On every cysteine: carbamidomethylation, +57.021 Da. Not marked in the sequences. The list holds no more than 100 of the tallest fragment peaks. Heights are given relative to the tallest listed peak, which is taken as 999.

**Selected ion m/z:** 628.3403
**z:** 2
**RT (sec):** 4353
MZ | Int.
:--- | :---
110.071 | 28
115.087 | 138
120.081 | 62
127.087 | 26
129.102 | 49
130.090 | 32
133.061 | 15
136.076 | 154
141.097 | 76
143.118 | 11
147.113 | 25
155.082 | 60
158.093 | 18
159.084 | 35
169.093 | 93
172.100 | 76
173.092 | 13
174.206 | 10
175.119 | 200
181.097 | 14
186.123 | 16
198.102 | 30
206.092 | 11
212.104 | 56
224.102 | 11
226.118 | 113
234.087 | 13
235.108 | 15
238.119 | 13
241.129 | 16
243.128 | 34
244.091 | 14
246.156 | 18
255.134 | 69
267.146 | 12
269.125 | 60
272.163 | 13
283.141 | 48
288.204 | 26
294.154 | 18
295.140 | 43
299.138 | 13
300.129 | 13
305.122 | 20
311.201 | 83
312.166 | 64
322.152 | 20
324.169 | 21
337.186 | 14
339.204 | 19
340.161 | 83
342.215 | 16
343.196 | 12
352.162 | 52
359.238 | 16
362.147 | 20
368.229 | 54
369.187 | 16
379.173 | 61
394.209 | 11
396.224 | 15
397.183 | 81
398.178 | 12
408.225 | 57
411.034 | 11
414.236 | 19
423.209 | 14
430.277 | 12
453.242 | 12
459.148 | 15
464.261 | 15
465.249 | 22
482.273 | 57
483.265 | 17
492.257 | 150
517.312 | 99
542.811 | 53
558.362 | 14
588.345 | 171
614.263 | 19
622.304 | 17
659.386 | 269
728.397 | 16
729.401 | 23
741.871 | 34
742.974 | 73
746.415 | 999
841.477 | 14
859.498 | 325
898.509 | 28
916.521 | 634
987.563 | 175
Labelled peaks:
175.119 → y1 +R
246.156 → y2 +A
359.238 → y3 +L
430.277 → y4 +A
517.312 → y5 +S
588.345 → y6 +A
659.386 → y7 +A
746.415 → y8 +S
859.498 → y9 +L
916.521 → y10 +G
987.563 → y11 +A
542.811 → y12^2 +P
269.125 → b4
340.161 → b5 +A
397.183 → b6 +G
158.093 → y1-NH3
342.215 → y3-NH3
898.509 → y10-H2O
322.152 → b5-H2O
379.173 → b6-H2O
492.257 → b7-H2O
241.129 → a4
312.166 → a5
369.187 → a6
127.087 → internal-GP-CO
155.082 → internal-GP
212.104 → internal-GGP
226.118 → internal-GPA
272.163 → internal-LSA
283.141 → internal-GGPA
339.204 → internal-PAGL
343.196 → internal-LSAA
Possible sequences:
#1 GGGPAGLSAASALAR: 0.99
Molecular formula: C52H90N18O18 | Theoretical neutral mass: 1254.6680 Da | Precursor error: -1.6 ppm | Matched intensity: 67% | Backbone bonds with an ion: 12 of 14 | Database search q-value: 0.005 | Observed mass: 1254.666 Da | Order taken from the database: none

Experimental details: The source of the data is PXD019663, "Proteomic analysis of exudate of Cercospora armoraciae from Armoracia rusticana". The sample analysed here came from Cercospora armoraciae. Conditions of this sample: material: hyphal exudate droplets; medium: potato dextrose agar; time: 20 days growth. Enzymatic digestion was performed using trypsin. Source instrument: Orbitrap Fusion Lumos.